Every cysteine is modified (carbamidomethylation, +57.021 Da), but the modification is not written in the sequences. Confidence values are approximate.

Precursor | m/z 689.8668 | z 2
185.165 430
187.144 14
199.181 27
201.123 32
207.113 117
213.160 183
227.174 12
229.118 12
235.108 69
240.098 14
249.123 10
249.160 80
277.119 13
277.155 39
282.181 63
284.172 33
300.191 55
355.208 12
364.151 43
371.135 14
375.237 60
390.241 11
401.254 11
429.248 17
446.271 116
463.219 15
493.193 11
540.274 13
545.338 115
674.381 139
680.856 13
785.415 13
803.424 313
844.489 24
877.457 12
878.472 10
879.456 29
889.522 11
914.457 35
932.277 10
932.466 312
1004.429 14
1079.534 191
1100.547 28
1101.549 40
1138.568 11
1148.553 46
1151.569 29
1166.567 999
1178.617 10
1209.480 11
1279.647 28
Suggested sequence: VISFEEQ(+0.98)VASIR
Probability correct: 99%
PTMs: deamidation on Q7; Precursor error: +3.7 ppm; Explained intensity: 87%; Protein match: COP9 signalosome complex subunit 4 (COPS4, Q9BT78); Protein's organism: Homo sapiens; Precursor neutral mass: 1377.719 Da; Residues the ladder does not order: S10-R12
Assigned peaks: a2 185.165 | int IS 201.123 | int SF-CO 207.113 | b2 213.160 | int Q(+0.98)V 229.118 | int SF 235.108 | int FE-CO 249.123 | int FE 277.119 | b3-H2O 282.181 | b3 300.191 | int SFE 364.151 | y3 375.237 | b4-H2O 429.248 | y4 446.271 | int SFEE 493.193 | y9++ 540.274 | y5 545.338 | y6 674.381 | precursor-H2O++ 680.856 | y7-H2O 785.415 | y7 803.424 | y8-H2O 914.457 | y8 932.466 | y9 1079.534 | y10-H2O 1148.553 | y10 1166.567 | y11 1279.647

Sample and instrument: Species of origin: Homo sapiens. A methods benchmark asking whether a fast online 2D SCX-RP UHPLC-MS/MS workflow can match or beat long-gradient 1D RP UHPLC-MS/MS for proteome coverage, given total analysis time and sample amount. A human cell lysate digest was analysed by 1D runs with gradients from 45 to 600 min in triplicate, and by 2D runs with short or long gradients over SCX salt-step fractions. Experimental condition: run type: fraction series; material: cell lysate tryptic digest; method: 2D SCX-RP UHPLC-MS/MS, long gradients; fraction: SCX 20 mM salt step. The protease used was trypsin. Precursors were fragmented using HCD.